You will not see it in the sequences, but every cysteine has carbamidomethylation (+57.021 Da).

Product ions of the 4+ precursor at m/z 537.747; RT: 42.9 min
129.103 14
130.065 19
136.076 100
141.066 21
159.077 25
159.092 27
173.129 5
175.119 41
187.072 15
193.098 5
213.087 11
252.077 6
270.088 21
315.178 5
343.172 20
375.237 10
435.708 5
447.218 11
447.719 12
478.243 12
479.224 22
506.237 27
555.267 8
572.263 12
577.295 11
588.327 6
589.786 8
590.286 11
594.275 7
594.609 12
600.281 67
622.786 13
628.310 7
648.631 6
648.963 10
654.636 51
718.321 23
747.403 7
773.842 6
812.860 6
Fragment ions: y1 +R at 175.119 | y7^2 at 435.708 | y8^2 +S at 479.224 | y9^2 +W at 572.263 | y10^2 +T at 622.786 | y14^3 at 600.281 | y15^3 +Y at 654.636 | b2 +GE at 187.072 | a2 at 159.077 | int. PRWN[Deamidated] at 555.267 | imm(Y) at 136.076 | imm(W) at 159.092
Shortlist:
* GEYPRWN[Deamidated]TWSSSYRSDR - 0.65
* GEYPRWNTWSSSYRSDR as its M+1 isotope - 0.20
Protein match: Beta-crystallin B1 (CRYBB1, P53674)

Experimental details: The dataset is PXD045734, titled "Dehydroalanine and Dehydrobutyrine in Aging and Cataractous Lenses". The sample is from Homo sapiens. Recorded for this sample: material: lens fiber cells; extract: urea-insoluble fraction; lens region: outer nucleus. Proteins were subjected to digestion with trypsin. Fragmentation by HCD; spectra measured on Q Exactive.